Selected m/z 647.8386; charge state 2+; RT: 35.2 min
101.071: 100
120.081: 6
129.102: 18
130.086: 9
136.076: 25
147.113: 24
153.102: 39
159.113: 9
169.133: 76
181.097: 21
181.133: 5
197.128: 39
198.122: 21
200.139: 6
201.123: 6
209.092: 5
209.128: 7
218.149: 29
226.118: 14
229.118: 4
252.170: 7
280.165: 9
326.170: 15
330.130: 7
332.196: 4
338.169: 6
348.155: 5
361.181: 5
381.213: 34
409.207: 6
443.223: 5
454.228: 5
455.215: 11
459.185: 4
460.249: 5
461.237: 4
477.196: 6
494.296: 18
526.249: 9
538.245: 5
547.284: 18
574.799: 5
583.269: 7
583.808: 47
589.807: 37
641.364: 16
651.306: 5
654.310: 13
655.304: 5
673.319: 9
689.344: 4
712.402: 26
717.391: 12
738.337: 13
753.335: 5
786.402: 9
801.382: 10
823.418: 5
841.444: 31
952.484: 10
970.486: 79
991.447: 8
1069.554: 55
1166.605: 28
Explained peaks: 147.113 [y1], 218.149 [y2], 381.213 [y3], 494.296 [y4], 641.364 [y5], 712.402 [y6], 841.444 [y7], 970.486 [y8], 1069.554 [y9], 1166.605 [y10], 583.808 [y10^2], 226.118 [b2], 454.228 [b4], 583.269 [b5], 654.310 [b6], 801.382 [b7], 129.102 [y1-H2O], 130.086 [y1-NH3], 200.139 [y2-H2O], 201.123 [y2-NH3], 952.484 [y8-H2O], 574.799 [y10-H2O^2], 101.071 [a1], 198.122 [a2], 169.133 [int(PV-CO)], 197.128 [int(PV)], 229.118 [int(VE)], 326.170 [int(PVE)], 330.130 [int(EEA)], 332.196 [int(AFL)], 348.155 [int(EAF)], 455.215 [int(PVEE)], 461.237 [int(EAFL)], 477.196 [int(EEAF)], 526.249 [int(PVEEA)], 673.319 [int(PVEEAF)], 120.081 [F immonium], 136.076 [Y immonium]
Top hit: [+57.0215]-APVEEAFLYAK (probable, 85%)
PTMs: carbamidomethylation on the N-terminus
Theoretical neutral mass: 1293.6605 Da
Precursor error: +1.7 ppm
Intensity explained: 76%
Bonds covered: 10 of 10
Source protein: Xaa-Pro aminopeptidase 3 (XPNPEP3, Q9NQH7)
Position in protein: 275-285
Organism: Homo sapiens
Measured neutral mass: 1293.663 Da
Order taken from the database: none

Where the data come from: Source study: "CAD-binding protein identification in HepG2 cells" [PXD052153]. This one is from Homo sapiens. The study asks how CAD (trifunctional carbamoyl-phosphate synthase, aspartate transcarbamoylase, dihydroorotase) promotes cancer cell proliferation. FLAG-tagged CAD was affinity-purified from stably expressing HepG2 cells, and co-purifying proteins were identified by tandem mass spectrometry. Digestion was done with trypsin. MS instrument: Q Exactive | fragmentation: HCD.